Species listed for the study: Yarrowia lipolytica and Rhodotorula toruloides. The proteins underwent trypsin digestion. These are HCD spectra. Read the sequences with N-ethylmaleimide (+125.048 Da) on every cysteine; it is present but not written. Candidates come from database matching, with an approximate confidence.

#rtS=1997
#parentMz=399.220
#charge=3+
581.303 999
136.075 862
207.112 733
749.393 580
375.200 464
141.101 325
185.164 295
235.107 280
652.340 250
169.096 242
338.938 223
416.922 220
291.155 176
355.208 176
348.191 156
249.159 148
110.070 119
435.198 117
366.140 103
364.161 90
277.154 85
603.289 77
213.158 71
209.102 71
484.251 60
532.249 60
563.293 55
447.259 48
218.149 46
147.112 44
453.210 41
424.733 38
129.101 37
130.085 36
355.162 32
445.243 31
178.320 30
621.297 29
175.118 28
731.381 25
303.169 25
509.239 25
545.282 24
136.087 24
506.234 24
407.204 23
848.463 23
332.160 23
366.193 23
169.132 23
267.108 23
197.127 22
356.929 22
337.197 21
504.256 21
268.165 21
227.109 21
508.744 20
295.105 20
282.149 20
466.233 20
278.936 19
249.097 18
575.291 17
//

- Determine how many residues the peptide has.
  Residues: 11.

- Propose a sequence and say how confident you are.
  AYIVPAPEHAK (prob. 0.99)

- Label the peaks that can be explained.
  Imm-H = 110.070; y1-H2O = 129.101; y1-NH3 = 130.085; Imm-Y = 136.075; PA-CO internal = 141.101; y1 = 147.112; PA internal = 169.096; VP-CO internal = 169.132; IV-CO internal = 185.164; VP internal = 197.127; a2 = 207.112; HA internal = 209.102; IV internal = 213.158; y2 = 218.149; b2 = 235.107; EH-H2O internal = 249.097; YI-CO internal = 249.159; EH internal = 267.108; VPA internal = 268.165; YI internal = 277.154; y5-H2O++ = 282.149; y5++ = 291.155; y3-H2O = 337.197; b3 = 348.191; y3 = 355.208; PEH internal = 364.161; y7-H2O++ = 366.193; y7++ = 375.200; y8++ = 424.733; APEH internal = 435.198; b4 = 447.259; y4 = 484.251; PAPEH internal = 532.249; y5-H2O = 563.293; y5 = 581.303; PAPEHA internal = 603.289; y6 = 652.340; y7-H2O = 731.381; y7 = 749.393; y8 = 848.463

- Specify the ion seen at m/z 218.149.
  The signal at m/z 218.149 is annotated y2: the last 2 residues (AK), charge 1+.

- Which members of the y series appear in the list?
  y1, y2, y3, y4, y5, y6, y7 and y8.

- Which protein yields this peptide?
  BY PROTMAP: gi|472581288|gb|EMS19032.1| phenylacetyl-CoA ligase [Rhodosporidium toruloides NP11] gi|647399913|emb|CDR44894.1| RHTO0S10e02696g1_1 [Rhodosporidium toruloides] (FGENESH: predicted gene_6.288, A0A0K3CG56, Rhodotorula toruloides), residues 484 to 494.

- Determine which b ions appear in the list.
  b2, b3 and b4.